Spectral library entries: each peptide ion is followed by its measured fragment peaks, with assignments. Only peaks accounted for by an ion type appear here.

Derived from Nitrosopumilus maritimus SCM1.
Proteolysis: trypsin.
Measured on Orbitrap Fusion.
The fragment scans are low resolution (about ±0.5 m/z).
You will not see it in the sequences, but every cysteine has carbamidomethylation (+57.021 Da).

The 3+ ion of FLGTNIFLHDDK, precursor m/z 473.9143
120.13(100%) "F immonium"
129.15(21%) "y1-H2O+"
147.14(22%) "y1+"
233.20(55%) "a2+"
245.16(9%) "y2-NH3+"
261.18(10%) "b2+"
262.19(18%) "y2+"
300.22(16%) "b3-H2O+"
368.23(6%) "y9+++"
377.21(9%) "y3+"
419.33(11%) "b4+"
514.29(25%) "y4+"
533.38(21%) "b5+"
534.34(8%) "b5+ isotope"
627.36(20%) "y5+"
646.46(22%) "b6+"
647.40(7%) "b6+ isotope"
774.45(40%) "y6+"
887.51(11%) "y7+"
1001.52(6%) "y8+"
Certainty: 0.99

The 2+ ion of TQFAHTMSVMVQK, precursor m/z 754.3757
129.16(44%) "y1-H2O+"
147.18(45%) "y1+"
230.15(100%) "b2+"
257.20(37%) "y2-H2O+"
275.20(52%) "y2+"
374.37(34%) "y3+"
377.25(51%) "b3+"
448.31(20%) "b4+"
488.29(18%) "y4-NH3+"
505.35(26%) "y4+"
530.83(33%) "y9++"
557.31(20%) "a5+"
585.35(30%) "b5+"
639.91(44%) "y11++"
686.43(27%) "b6+"
691.49(25%) "y6+"
745.46(51%) "precursor-H2O++"
822.49(38%) "y7+"
886.47(26%) "b8-H2O+"
904.45(30%) "b8+"
923.49(87%) "y8+"
924.53(30%) "y8+ isotope"
985.51(46%) "b9-H2O+"
986.54(32%) "b9-H2O+ isotope"
1003.54(58%) "b9+"
1004.54(31%) "b9+ isotope"
1060.60(83%) "y9+"
1061.62(38%) "y9+ isotope"
1131.67(51%) "y10+"
1132.65(40%) "y10+ isotope"
1134.57(74%) "b10+"
1135.58(39%) "b10+ isotope"
1233.68(60%) "b11+"
1234.64(33%) "b11+ isotope"
1278.70(52%) "y11+"
1279.69(31%) "y11+ isotope"
1361.72(25%) "b12+"
Certainty: 0.99